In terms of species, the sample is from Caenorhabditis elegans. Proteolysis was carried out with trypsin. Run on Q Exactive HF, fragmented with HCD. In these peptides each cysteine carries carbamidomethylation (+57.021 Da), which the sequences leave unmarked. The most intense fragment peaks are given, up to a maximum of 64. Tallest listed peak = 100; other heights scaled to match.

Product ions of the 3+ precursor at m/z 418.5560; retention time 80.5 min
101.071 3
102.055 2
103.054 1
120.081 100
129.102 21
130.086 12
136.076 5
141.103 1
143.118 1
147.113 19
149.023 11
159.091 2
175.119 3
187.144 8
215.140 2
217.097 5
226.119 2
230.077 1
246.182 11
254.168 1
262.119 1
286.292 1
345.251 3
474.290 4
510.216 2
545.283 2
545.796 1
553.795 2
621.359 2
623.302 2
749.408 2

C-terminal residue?
K, lysine.

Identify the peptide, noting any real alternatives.
FNDKQFEVVK
Probability: 99%

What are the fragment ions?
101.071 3 immonium Q
102.055 2 immonium E
103.054 1 ?
120.081 100 immonium F
129.102 21 y1-H2O
130.086 12 y1-NH3
136.076 5 ?
141.103 1 ?
143.118 1 ?
147.113 19 y1
149.023 11 ?
159.091 2 ?
175.119 3 ?
187.144 8 ?
215.140 2 ?
217.097 5 ?
226.119 2 ?
230.077 1 internal-ND
246.182 11 y2
254.168 1 ?
262.119 1 b2
286.292 1 ?
345.251 3 y3
474.290 4 y4
510.216 2 ?
545.283 2 y9-NH3++
545.796 1 ?
553.795 2 y9++
621.359 2 y5
623.302 2 ?
749.408 2 y6

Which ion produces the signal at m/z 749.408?
The peak at m/z 749.408 is y6: the last 6 residues (QFEVVK), charge 1+.

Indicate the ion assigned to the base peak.
The signal at m/z 120.081 is annotated immonium F: the immonium ion of phenylalanine.